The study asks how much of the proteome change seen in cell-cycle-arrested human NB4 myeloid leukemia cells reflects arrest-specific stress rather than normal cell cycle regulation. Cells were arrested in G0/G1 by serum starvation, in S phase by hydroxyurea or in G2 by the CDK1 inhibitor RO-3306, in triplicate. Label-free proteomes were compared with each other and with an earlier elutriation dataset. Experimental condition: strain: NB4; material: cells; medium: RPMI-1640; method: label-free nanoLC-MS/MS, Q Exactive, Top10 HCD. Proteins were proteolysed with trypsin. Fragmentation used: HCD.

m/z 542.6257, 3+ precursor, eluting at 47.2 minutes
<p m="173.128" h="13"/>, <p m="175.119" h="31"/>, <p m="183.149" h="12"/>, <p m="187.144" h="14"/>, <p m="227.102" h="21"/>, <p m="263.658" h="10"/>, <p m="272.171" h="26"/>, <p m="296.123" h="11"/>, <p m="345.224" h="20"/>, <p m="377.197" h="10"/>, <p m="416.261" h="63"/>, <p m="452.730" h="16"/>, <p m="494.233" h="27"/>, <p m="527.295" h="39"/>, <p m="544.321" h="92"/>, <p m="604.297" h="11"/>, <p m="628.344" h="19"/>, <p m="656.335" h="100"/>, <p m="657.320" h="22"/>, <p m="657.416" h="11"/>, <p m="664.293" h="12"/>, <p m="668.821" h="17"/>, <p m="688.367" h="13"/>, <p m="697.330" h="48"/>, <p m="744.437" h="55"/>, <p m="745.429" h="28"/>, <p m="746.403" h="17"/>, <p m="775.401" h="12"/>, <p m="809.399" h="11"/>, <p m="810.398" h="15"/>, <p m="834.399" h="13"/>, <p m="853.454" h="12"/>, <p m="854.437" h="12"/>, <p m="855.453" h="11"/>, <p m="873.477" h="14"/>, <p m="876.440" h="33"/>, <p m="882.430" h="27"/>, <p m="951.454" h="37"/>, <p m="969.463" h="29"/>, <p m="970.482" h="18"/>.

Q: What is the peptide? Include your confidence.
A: LRQEEPQ(+0.98)SLQAAVR
Certainty: 0.99
Not ruled out: nothing close

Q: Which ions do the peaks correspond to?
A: 175.119 is y(1)+, 227.102 is internal-EP, 345.224 is y(3)+, 377.197 is b(6)++, 416.261 is y(4)+, 527.295 is b(4)+, 544.321 is y(5)+, 628.344 is a(5)+, 656.335 is b(5)+, 744.437 is y(7)+, 854.437 is a(7)+, 873.477 is y(8)+, 882.430 is b(7)+, 951.454 is b(8)-H2O+, 969.463 is b(8)+

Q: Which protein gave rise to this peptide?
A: Protein PML (PML, P29590), residues 359 to 372.

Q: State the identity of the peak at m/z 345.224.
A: At m/z 345.224: y(3)+, corresponding to the last 3 residues (AVR), charge 1+.

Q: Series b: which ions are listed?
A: b4, b5, b6, b7 and b8.